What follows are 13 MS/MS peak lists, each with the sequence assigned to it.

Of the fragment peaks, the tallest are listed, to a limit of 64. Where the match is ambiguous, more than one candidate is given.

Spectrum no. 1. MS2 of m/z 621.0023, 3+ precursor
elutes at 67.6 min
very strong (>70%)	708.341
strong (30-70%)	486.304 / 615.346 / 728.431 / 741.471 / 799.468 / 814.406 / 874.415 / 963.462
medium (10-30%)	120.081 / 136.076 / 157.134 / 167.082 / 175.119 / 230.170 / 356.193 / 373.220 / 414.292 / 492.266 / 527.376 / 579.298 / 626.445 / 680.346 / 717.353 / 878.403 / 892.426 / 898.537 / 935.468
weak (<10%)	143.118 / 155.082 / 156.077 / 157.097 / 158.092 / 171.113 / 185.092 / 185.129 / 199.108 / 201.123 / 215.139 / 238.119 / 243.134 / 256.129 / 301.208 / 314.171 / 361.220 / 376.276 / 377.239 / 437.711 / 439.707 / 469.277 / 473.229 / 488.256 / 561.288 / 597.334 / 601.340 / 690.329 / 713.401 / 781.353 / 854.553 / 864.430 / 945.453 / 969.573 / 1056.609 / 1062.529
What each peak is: 175.12 is y1 | 373.22 is y3 | 486.30 is y4 | 615.35 is y5 | 728.43 is y6 | 799.47 is y7 | 898.54 is y8 | 969.57 is y9 | 1056.61 is y10 | 377.24 is b1 | 492.27 is b2 | 579.30 is b3 | 708.34 is b4 | 892.43 is b6 | 963.46 is b7 | 1062.53 is b8 | 158.09 is y1-NH3 | 356.19 is y3-NH3 | 469.28 is y4-NH3 | 597.33 is y5-H2O | 561.29 is b3-H2O | 690.33 is b4-H2O | 874.42 is b6-H2O | 945.45 is b7-H2O | 680.35 is a4 | 864.43 is a6 | 935.47 is a7 | 143.12 is AV-CO internal | 157.10 is PS-CO internal | 157.13 is AL-CO internal | 167.08 is PS-H2O internal | 171.11 is AV internal | 185.09 is PS internal | 185.13 is AL internal | 199.11 is PT internal | 215.14 is LE-CO internal | 238.12 is PSA-H2O internal | 243.13 is LE internal | 256.13 is PSA internal | 314.17 is ALE internal | 120.08 is F immonium | 230.17 is whole tag
Sequences that fit:
1) (tmt)-FDSEPSAVALELPTR: 99%
Elemental formula: C80[13C]4H134N19[15N]O27
Calculated mass: 1859.9832 Da
Matched intensity: 72%
Bonds covered: 13 of 14
Organism: Homo sapiens
Measured neutral mass: 1859.985 Da
Residues whose order the peaks leave open: P13-T14

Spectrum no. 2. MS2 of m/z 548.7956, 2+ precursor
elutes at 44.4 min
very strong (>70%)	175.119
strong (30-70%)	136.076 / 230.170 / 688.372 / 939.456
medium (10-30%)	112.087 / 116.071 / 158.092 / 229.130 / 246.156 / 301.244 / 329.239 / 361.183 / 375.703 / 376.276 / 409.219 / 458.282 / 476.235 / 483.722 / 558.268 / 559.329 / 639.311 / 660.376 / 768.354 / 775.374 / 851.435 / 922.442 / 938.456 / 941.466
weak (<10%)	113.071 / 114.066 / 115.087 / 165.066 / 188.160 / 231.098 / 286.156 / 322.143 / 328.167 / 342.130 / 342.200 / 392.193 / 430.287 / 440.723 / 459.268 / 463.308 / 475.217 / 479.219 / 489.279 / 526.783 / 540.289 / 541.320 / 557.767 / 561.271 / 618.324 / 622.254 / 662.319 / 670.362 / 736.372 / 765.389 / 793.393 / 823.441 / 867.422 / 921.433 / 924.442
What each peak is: 175.12 is y1 | 246.16 is y2 | 409.22 is y3 | 639.31 is y5 | 768.35 is y6 | 329.24 is b1 | 458.28 is b2 | 559.33 is b3 | 688.37 is b4 | 851.44 is b5 | 158.09 is y1-NH3 | 229.13 is y2-NH3 | 392.19 is y3-NH3 | 541.32 is b3-H2O | 670.36 is b4-H2O | 301.24 is a1 | 430.29 is a2 | 660.38 is a4 | 823.44 is a5 | 231.10 is ET internal | 112.09 is R-NH3 immonium | 136.08 is Y immonium | 230.17 is whole tag
Sequences that fit:
1) (tmt)-VETEYAR: 99%
Elemental formula: C45[13C]4H78N11[15N]O16
Calculated mass: 1095.5763 Da
Matched intensity: 55%
Bonds covered: 6 of 6
Measured neutral mass: 1095.577 Da
Residues whose order the peaks leave open: none

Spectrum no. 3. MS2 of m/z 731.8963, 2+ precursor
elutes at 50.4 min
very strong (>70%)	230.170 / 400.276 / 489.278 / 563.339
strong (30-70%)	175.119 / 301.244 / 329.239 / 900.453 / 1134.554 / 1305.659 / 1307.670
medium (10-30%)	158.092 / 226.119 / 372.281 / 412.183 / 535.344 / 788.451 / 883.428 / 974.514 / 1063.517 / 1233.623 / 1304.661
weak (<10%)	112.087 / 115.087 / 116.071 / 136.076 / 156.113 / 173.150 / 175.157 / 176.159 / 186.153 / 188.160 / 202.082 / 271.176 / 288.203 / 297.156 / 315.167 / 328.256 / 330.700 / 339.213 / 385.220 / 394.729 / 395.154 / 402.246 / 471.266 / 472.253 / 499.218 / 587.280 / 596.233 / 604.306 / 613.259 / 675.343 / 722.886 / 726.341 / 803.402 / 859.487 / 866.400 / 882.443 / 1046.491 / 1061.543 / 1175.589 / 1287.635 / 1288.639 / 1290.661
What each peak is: 175.12 is y1 | 288.20 is y2 | 402.25 is y3 | 489.28 is y4 | 604.31 is y5 | 675.34 is y6 | 803.40 is y7 | 900.45 is y8 | 1063.52 is y9 | 1134.55 is y10 | 329.24 is b1 | 400.28 is b2 | 563.34 is b3 | 788.45 is b5 | 859.49 is b6 | 974.51 is b7 | 1061.54 is b8 | 1175.59 is b9 | 158.09 is y1-NH3 | 271.18 is y2-NH3 | 385.22 is y3-NH3 | 471.27 is y4-H2O | 472.25 is y4-NH3 | 587.28 is y5-NH3 | 882.44 is y8-H2O | 883.43 is y8-NH3 | 1046.49 is y9-NH3 | 301.24 is a1 | 372.28 is a2 | 535.34 is a3 | 722.89 is precursor-H2O^2 | 202.08 is SN internal | 226.12 is PQ internal | 297.16 is PQA internal | 315.17 is SNL internal | 412.18 is PQAD internal | 499.22 is PQADS internal | 613.26 is PQADSN internal | 112.09 is R-NH3 immonium | 136.08 is Y immonium | 230.17 is whole tag
Sequences that fit:
1) (tmt)-VAYPQADSNLR: 99%
Elemental formula: C61[13C]4H104N17[15N]O20
Calculated mass: 1461.7779 Da
Matched intensity: 80%
Bonds covered: 10 of 10
Organism: Homo sapiens
Measured neutral mass: 1461.778 Da
Residues whose order the peaks leave open: none

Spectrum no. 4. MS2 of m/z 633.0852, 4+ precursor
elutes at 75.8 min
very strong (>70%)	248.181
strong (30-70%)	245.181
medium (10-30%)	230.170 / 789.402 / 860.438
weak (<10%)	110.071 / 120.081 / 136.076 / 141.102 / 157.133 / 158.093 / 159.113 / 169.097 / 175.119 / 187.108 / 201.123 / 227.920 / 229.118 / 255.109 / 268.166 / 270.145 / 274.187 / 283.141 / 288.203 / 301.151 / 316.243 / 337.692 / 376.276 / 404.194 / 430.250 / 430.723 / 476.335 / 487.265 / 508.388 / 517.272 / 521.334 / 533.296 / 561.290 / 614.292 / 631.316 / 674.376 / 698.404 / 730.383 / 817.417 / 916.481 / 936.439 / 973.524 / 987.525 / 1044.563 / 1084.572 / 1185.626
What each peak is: 175.12 is y1 | 274.19 is y2 | 517.27 is y4 | 631.32 is y5 | 730.38 is y6 | 817.42 is y7 | 916.48 is y8 | 987.53 is y9 | 1084.57 is y10 | 1185.63 is y11 | 430.25 is b2 | 561.29 is b3 | 674.38 is b4 | 789.40 is b5 | 860.44 is b6 | 973.52 is b7 | 1044.56 is b8 | 158.09 is y1-NH3 | 614.29 is y5-NH3 | 533.30 is a3 | 268.17 is PAV internal | 270.15 is TPA internal | 283.14 is NSV-H2O internal | 301.15 is NSV internal | 230.17 is whole tag
Sequences that fit:
1) (tmt)-AEMIDALANSVTPAVSVNNEVR: 99%
Elemental formula: C104[13C]4H182N29[15N]O37S
Calculated mass: 2528.3107 Da
Matched intensity: 33%
Bonds covered: 17 of 21
Organism: Homo sapiens
Measured neutral mass: 2528.312 Da
Residues whose order the peaks leave open: A1-E2, N9-V11, N19-E20

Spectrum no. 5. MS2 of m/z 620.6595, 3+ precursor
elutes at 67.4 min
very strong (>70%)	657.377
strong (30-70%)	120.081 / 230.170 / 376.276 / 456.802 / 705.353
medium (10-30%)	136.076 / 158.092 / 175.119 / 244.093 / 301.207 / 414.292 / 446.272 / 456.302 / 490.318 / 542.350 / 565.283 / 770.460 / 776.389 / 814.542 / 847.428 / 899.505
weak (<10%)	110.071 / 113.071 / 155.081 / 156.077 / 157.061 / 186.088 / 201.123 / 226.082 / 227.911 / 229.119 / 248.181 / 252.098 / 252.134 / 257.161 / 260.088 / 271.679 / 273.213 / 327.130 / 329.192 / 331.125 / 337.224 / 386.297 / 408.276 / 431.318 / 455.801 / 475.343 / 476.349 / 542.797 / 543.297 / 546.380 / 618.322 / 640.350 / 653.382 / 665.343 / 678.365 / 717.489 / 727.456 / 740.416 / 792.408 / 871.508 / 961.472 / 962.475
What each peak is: 175.12 is y1 | 446.27 is y4 | 618.32 is y6 | 705.35 is y7 | 776.39 is y8 | 847.43 is y9 | 961.47 is y10 | 301.21 is b1 | 414.29 is b2 | 542.35 is b3 | 657.38 is b4 | 770.46 is b5 | 899.51 is b6 | 158.09 is y1-NH3 | 257.16 is y2-NH3 | 640.35 is b4-NH3 | 273.21 is a1 | 386.30 is a2 | 871.51 is a6 | 186.09 is NA internal | 201.12 is TV internal | 229.12 is DL internal | 244.09 is QD internal | 260.09 is SGD internal | 331.13 is ASGD internal | 230.17 is whole tag | 962.48 is y10 iso1
Sequences that fit:
1) (tmt)-ALQDLENAASGDATVR: 99%
Elemental formula: C74[13C]4H131N22[15N]O29
Calculated mass: 1858.9588 Da
Matched intensity: 56%
Bonds covered: 12 of 15
Organism: Homo sapiens
Measured neutral mass: 1858.957 Da
Residues whose order the peaks leave open: G11-D12, A13-V15

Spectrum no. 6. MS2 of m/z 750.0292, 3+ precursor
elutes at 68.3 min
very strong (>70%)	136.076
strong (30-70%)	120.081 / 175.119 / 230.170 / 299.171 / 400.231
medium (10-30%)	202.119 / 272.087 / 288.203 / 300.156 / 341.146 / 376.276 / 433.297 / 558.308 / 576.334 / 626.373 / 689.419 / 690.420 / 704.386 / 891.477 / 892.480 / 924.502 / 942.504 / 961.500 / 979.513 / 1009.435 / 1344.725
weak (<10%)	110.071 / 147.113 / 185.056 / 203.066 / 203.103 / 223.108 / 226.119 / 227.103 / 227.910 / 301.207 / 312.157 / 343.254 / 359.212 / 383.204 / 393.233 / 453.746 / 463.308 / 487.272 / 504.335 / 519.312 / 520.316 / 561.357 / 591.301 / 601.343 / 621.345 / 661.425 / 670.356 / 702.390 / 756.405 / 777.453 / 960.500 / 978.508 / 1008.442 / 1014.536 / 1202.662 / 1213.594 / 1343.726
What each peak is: 175.12 is y1 | 400.23 is y3 | 1008.44 is y9 | 301.21 is b1 | 519.31 is b3 | 576.33 is b4 | 689.42 is b5 | 891.48 is b7 | 978.51 is b8 | 383.20 is y3-NH3 | 960.50 is b8-H2O | 661.43 is a5 | 341.15 is DPQ internal | 120.08 is F immonium | 136.08 is Y immonium | 230.17 is whole tag
Sequences that fit:
1) (tmt)-AAFGISDSYVDGSSFDPQR: 99%
Elemental formula: C96[13C]4H147N24[15N]O34
Calculated mass: 2247.0647 Da
Matched intensity: 43%
Bonds covered: 9 of 18
Organism: Homo sapiens
Measured neutral mass: 2247.066 Da
Residues whose order the peaks leave open: A2-F3, S6-D7, Y9-V10, D11-D16, P17-Q18

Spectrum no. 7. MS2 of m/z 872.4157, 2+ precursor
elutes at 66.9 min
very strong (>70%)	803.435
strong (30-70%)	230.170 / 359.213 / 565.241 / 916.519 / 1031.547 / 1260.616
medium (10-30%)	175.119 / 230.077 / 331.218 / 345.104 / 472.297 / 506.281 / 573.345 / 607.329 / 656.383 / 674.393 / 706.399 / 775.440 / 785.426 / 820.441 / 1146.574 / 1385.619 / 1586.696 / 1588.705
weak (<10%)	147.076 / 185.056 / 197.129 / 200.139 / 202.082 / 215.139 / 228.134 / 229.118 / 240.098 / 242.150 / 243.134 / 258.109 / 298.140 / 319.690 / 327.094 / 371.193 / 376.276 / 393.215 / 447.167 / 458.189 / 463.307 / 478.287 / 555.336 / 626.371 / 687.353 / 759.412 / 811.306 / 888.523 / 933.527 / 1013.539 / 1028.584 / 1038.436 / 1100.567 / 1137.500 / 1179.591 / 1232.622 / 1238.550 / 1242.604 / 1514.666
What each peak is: 175.12 is y1 | 565.24 is y4 | 811.31 is y6 | 1038.44 is y8 | 1137.50 is y9 | 1238.55 is y10 | 1385.62 is y11 | 359.21 is b1 | 506.28 is b2 | 607.33 is b3 | 706.40 is b4 | 820.44 is b5 | 933.53 is b6 | 1179.59 is b8 | 447.17 is y3-NH3 | 331.22 is a1 | 478.29 is a2 | 230.17 is whole tag
Sequences that fit:
1) (tmt)-EFTVNIMDTC(cam)ER: 99%
Elemental formula: C70[13C]4H119N18[15N]O25S2
Calculated mass: 1742.8170 Da
Matched intensity: 32%
Bonds covered: 8 of 11
Organism: Homo sapiens
Measured neutral mass: 1742.817 Da
Residues whose order the peaks leave open: M7-D8, T9-E11

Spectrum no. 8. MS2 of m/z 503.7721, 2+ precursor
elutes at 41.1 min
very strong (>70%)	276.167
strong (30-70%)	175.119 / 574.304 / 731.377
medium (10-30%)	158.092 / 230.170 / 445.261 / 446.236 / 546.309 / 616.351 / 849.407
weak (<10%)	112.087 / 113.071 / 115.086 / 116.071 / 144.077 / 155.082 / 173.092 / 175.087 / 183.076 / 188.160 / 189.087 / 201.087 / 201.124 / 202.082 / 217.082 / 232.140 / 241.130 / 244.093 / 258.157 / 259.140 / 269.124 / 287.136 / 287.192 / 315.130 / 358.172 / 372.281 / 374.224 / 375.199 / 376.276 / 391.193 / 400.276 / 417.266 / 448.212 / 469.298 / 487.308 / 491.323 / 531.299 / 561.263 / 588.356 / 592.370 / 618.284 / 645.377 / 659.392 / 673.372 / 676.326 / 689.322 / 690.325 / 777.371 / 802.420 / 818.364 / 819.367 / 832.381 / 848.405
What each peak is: 175.12 is y1 | 276.17 is y2 | 391.19 is y3 | 287.19 is b1 | 400.28 is b2 | 487.31 is b3 | 616.35 is b4 | 731.38 is b5 | 158.09 is y1-NH3 | 258.16 is y2-H2O | 259.14 is y2-NH3 | 469.30 is b3-H2O | 372.28 is a2 | 588.36 is a4 | 189.09 is SE-CO internal | 201.12 is LS internal | 217.08 is SE internal | 112.09 is R-NH3 immonium | 230.17 is whole tag
Sequences that fit:
1) (tmt)-GLSEDTR: 99%
Elemental formula: C38[13C]4H72N11[15N]O16
Calculated mass: 1005.5294 Da
Matched intensity: 54%
Bonds covered: 6 of 6
Organism: Homo sapiens
Measured neutral mass: 1005.530 Da
Residues whose order the peaks leave open: none

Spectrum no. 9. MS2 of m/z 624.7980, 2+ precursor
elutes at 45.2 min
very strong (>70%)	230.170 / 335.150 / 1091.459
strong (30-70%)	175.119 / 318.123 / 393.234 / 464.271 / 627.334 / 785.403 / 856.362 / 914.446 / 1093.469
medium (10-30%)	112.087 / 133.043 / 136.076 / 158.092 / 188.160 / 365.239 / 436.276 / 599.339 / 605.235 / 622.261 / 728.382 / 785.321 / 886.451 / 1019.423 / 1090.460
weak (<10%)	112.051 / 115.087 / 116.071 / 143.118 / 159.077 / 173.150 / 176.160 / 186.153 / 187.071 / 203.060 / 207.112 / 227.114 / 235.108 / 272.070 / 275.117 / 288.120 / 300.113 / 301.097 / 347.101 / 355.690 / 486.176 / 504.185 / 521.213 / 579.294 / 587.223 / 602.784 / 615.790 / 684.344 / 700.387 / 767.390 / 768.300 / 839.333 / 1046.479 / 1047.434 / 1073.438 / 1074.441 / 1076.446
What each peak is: 175.12 is y1 | 335.15 is y2 | 521.21 is y4 | 622.26 is y5 | 785.32 is y6 | 856.36 is y7 | 393.23 is b1 | 464.27 is b2 | 627.33 is b3 | 728.38 is b4 | 785.40 is b5 | 914.45 is b6 | 158.09 is y1-NH3 | 318.12 is y2-NH3 | 504.19 is y4-NH3 | 605.24 is y5-NH3 | 768.30 is y6-NH3 | 839.33 is y7-NH3 | 767.39 is b5-H2O | 365.24 is a1 | 436.28 is a2 | 599.34 is a3 | 700.39 is a4 | 886.45 is a6 | 615.79 is precursor-H2O^2 | 159.08 is TG internal | 187.07 is GE internal | 207.11 is AY-CO internal | 235.11 is AY internal | 288.12 is TGE internal | 347.10 is GEC(cam) internal | 112.09 is R-NH3 immonium | 133.04 is C(cam) immonium | 136.08 is Y immonium | 230.17 is whole tag
Sequences that fit:
1) (tmt)-YAYTGEC(cam)R: 99%
Elemental formula: C51[13C]4H82N13[15N]O17S
Calculated mass: 1247.5808 Da
Matched intensity: 70%
Bonds covered: 7 of 7
Organism: Homo sapiens
Measured neutral mass: 1247.581 Da
Residues whose order the peaks leave open: none

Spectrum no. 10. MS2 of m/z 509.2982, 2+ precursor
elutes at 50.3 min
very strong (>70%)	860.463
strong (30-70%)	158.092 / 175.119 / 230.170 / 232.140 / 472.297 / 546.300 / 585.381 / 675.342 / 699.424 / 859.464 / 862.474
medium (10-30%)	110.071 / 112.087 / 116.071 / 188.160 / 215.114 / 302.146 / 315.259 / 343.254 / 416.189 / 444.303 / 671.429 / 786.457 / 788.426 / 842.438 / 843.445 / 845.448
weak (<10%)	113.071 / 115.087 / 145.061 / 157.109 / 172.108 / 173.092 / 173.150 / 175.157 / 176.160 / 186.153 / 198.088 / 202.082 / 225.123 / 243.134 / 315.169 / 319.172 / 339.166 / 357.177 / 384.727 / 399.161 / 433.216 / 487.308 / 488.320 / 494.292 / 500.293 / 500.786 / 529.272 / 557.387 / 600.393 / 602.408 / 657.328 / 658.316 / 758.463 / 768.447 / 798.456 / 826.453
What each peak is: 175.12 is y1 | 232.14 is y2 | 319.17 is y3 | 433.22 is y4 | 546.30 is y5 | 675.34 is y6 | 343.25 is b1 | 472.30 is b2 | 585.38 is b3 | 699.42 is b4 | 786.46 is b5 | 157.11 is y1-H2O | 158.09 is y1-NH3 | 215.11 is y2-NH3 | 302.15 is y3-NH3 | 416.19 is y4-NH3 | 529.27 is y5-NH3 | 657.33 is y6-H2O | 658.32 is y6-NH3 | 768.45 is b5-H2O | 826.45 is b6-NH3 | 315.26 is a1 | 444.30 is a2 | 557.39 is a3 | 671.43 is a4 | 758.46 is a5 | 500.29 is precursor-H2O^2 | 500.79 is precursor-NH3^2 | 145.06 is SG internal | 202.08 is NS internal | 225.12 is EL-H2O internal | 243.13 is EL internal | 315.17 is LNS internal | 339.17 is ELN-H2O internal | 357.18 is ELN internal | 112.09 is R-NH3 immonium | 230.17 is whole tag
Sequences that fit:
1) (tmt)-LELNSGR: 99%
Elemental formula: C40[13C]4H77N12[15N]O14
Calculated mass: 1016.5817 Da
Matched intensity: 64%
Bonds covered: 6 of 6
Organism: Homo sapiens
Measured neutral mass: 1016.582 Da
Residues whose order the peaks leave open: none

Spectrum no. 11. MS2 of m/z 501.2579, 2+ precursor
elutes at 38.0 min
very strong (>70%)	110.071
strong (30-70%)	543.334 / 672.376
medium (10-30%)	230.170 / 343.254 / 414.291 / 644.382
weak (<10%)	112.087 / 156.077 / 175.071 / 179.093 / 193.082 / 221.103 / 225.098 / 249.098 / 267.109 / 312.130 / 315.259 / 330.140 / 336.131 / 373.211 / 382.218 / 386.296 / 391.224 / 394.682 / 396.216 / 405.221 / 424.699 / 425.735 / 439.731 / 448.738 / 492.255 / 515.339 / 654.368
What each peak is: 193.08 is y2 | 330.14 is y3 | 343.25 is b1 | 414.29 is b2 | 543.33 is b3 | 672.38 is b4 | 405.22 is b5^2 | 448.74 is b6^2 | 175.07 is y2-H2O | 312.13 is y3-H2O | 654.37 is b4-H2O | 396.22 is b5-H2O^2 | 439.73 is b6-H2O^2 | 315.26 is a1 | 386.30 is a2 | 515.34 is a3 | 644.38 is a4 | 492.26 is precursor-H2O^2 | 225.10 is HS internal | 249.10 is EH-H2O internal | 267.11 is EH internal | 110.07 is H immonium | 230.17 is whole tag
Sequences that fit:
1) (tmt)-LAEEHSS: 99%
Elemental formula: C39[13C]4H69N10[15N]O16
Calculated mass: 1000.5028 Da
Matched intensity: 93%
Bonds covered: 6 of 6
Organism: Homo sapiens
Measured neutral mass: 1000.501 Da
Residues whose order the peaks leave open: none

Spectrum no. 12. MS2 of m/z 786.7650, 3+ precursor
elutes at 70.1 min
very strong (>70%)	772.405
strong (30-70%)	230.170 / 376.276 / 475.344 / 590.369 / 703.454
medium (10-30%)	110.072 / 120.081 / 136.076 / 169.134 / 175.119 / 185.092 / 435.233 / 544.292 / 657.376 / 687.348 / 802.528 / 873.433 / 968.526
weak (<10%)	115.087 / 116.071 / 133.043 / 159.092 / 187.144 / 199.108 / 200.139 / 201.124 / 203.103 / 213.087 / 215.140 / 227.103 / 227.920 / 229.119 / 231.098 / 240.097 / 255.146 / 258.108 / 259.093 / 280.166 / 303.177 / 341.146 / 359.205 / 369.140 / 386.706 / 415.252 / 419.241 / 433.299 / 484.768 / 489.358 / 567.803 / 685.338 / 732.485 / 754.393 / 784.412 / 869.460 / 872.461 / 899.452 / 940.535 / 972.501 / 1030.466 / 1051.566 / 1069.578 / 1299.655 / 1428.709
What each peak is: 376.28 is y1 | 475.34 is y2 | 590.37 is y3 | 703.45 is y4 | 802.53 is y5 | 415.25 is b2 | 544.29 is b3 | 657.38 is b4 | 772.41 is b5 | 869.46 is b6 | 968.53 is b7 | 1069.58 is b8 | 1299.66 is b10 | 1428.71 is b11 | 754.39 is b5-H2O | 1051.57 is b8-H2O | 940.54 is a7 | 185.09 is DP-CO internal | 201.12 is VT internal | 203.10 is TT internal | 213.09 is DP internal | 229.12 is LD internal | 231.10 is TE internal | 240.10 is EQ-H2O internal | 258.11 is EQ internal | 259.09 is EE internal | 230.17 is whole tag
Sequences that fit:
1) (tmt)-NAELDPVTTEEQVLDVK(tmt): 99%
Elemental formula: C97[13C]8H174N22[15N]2O36
Calculated mass: 2357.2732 Da
Matched intensity: 62%
Bonds covered: 14 of 16
Organism: Homo sapiens
Measured neutral mass: 2357.273 Da
Residues whose order the peaks leave open: N1-A2, T9-E10

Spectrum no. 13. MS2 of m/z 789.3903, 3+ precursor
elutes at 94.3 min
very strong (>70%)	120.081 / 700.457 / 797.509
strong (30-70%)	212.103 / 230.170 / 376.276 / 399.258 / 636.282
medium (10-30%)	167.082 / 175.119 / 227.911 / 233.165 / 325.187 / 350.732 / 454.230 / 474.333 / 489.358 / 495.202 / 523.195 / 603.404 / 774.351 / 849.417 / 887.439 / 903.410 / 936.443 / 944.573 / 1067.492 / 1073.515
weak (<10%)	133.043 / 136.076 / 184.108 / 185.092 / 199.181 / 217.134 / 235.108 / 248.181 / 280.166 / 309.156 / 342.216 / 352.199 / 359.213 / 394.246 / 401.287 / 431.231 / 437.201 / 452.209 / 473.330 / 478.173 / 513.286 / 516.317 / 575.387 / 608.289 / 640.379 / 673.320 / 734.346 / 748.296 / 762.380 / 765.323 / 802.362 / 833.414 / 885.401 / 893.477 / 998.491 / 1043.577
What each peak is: 175.12 is y1 | 401.29 is y3 | 516.32 is y4 | 762.38 is y6 | 849.42 is y7 | 936.44 is y8 | 1067.49 is y9 | 359.21 is b1 | 513.29 is b3 | 673.32 is b4 | 802.36 is b5 | 903.41 is b6 | 1073.52 is b8 | 885.40 is b6-H2O | 998.49 is b7-H2O | 133.04 is C(cam) immonium | 230.17 is whole tag
Sequences that fit:
1) (tmt)-EPGC(cam)ETIGLLMSSMDDLIR: 90%
Elemental formula: C96[13C]4H169N24[15N]O34S3
Calculated mass: 2365.1530 Da
Matched intensity: 17%
Bonds covered: 13 of 18
Organism: Homo sapiens
Measured neutral mass: 2365.149 Da
Residues whose order the peaks leave open: P2-G3, I7-G8, M14-D15

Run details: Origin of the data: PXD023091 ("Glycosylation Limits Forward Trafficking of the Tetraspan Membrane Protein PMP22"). Sample species: Homo sapiens. The study asks how N-glycosylation and ER quality control factors limit plasma membrane trafficking of PMP22 and its Charcot-Marie-Tooth disease variants. Myc-tagged wild type, glycosylation-deficient N41Q and unstable L16P PMP22 were expressed in HEK293 cells and co-immunoprecipitated with anti-myc beads; interacting proteins were quantified by TMT 6-plex against mock (untagged) controls. Experimental condition: strain: HEK293; material: cell lysate; treatment: anti-myc co-immunoprecipitation (PMP22 bait); extract: anti-myc immunoprecipitate; method: TMT 6-plex, MudPIT LC-MS/MS. The peptides come from proteins digested with trypsin. Fragmentation by HCD.